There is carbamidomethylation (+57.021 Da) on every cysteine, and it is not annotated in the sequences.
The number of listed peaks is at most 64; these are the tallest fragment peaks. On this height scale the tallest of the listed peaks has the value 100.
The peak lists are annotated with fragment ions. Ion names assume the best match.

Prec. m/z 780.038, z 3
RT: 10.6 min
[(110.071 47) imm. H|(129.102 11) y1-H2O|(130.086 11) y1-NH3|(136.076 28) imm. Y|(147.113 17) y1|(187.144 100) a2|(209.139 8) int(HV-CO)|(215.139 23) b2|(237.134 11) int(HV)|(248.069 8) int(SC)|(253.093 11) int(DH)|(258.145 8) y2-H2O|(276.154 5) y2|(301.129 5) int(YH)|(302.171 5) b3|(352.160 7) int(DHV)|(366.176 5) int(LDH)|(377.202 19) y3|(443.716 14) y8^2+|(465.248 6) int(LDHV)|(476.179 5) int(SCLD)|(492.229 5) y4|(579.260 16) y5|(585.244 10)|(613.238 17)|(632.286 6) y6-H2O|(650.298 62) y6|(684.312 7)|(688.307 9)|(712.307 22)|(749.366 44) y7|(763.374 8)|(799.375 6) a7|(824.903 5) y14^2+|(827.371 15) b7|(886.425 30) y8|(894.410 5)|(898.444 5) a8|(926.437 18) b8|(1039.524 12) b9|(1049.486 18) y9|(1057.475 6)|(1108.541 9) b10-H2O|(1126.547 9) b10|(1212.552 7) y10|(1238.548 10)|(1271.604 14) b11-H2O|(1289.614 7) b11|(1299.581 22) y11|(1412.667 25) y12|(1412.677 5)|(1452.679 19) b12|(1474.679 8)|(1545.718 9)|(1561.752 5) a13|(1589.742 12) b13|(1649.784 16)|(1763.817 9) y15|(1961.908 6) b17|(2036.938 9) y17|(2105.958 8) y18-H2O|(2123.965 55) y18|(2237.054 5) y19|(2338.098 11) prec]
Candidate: TLSCLDHVISYYHVASDTEK (0.99)
PTMs: only the fixed ones
Chemical formula: C102H156N26O35S
Bonds covered: 18 of 19
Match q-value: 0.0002
Measured neutral mass: 2337.092 Da
Residues whose order the peaks leave open: C4-L5

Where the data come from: Digest: trypsin. What were the spectra measured on? Orbitrap Fusion Lumos.